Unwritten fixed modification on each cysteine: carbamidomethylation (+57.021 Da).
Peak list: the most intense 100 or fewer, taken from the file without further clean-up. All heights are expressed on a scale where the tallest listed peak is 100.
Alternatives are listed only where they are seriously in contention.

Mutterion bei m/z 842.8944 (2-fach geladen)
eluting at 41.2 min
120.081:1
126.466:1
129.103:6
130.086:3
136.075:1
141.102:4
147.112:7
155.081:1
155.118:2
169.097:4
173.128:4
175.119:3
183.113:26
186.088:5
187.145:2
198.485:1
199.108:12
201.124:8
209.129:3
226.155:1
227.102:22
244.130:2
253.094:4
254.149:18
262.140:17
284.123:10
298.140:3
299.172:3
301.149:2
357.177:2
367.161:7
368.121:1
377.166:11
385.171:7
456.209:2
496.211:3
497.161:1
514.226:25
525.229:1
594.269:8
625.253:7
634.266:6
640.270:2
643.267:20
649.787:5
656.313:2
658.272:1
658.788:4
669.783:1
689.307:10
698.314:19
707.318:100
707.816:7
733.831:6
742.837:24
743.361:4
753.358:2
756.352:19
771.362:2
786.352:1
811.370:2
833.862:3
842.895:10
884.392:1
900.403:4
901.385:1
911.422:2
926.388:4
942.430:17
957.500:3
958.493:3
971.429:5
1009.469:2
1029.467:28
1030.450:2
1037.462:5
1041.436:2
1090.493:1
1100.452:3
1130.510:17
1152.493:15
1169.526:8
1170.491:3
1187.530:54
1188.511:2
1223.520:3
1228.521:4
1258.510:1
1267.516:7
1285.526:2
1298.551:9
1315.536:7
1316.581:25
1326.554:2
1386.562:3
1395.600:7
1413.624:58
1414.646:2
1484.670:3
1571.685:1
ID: LSAPEGTSWLEHDDK
Confidence: confident
Chemical formula: C73H109N19O27; Theoretical neutral mass: 1683.7740 Da; Intensity explained: 79%; Backbone bonds with an ion: 14 of 14; From protein: Heterokaryon incompatibility domain-containing protein (SMACR_08522, A0A8S8ZHQ2); Residues: 148-162; Species: Sordaria macrospora
Interpreted peaks:
129.10 y1-H2O
130.09 y1-NH3
141.10 int AP-CO
147.11 y1
169.10 int AP
173.13 a2
183.11 b2-H2O
199.11 int PE-CO
201.12 b2
227.10 int PE
244.13 y2-H2O
253.09 int HD
254.15 b3-H2O
262.14 y2
284.12 int PEG
298.14 int APE
368.12 int HDD
377.17 y3
385.17 int SAPE
496.21 y4-H2O
497.16 int EHDD
514.23 y4
594.27 y10^2+
625.25 y5-H2O
643.27 y5
649.79 y11-H2O^2+
658.79 y11^2+
698.31 y12-H2O^2+
707.32 y12^2+
707.82 y12^2+ isotope
733.83 y13-H2O^2+
742.84 y13^2+
743.36 b8
756.35 y6
786.35 y14^2+
842.90 precursor^2+
911.42 b9-H2O
942.43 y7
1029.47 y8
1130.51 y9
1169.53 y10-H2O
1187.53 y10
1316.58 y11
1413.62 y12
1484.67 y13
1571.69 y14

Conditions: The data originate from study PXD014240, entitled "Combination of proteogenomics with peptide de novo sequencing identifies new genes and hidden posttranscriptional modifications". This sample is of Sordaria macrospora origin. Conditions of this sample: strain: R19027 (wild type); genotype: wild type; genome: PRJNA391581; material: mycelium; time: 7 days; medium: BMM liquid medium; method: trypsin digestion, pH 8. enzyme=trypsin.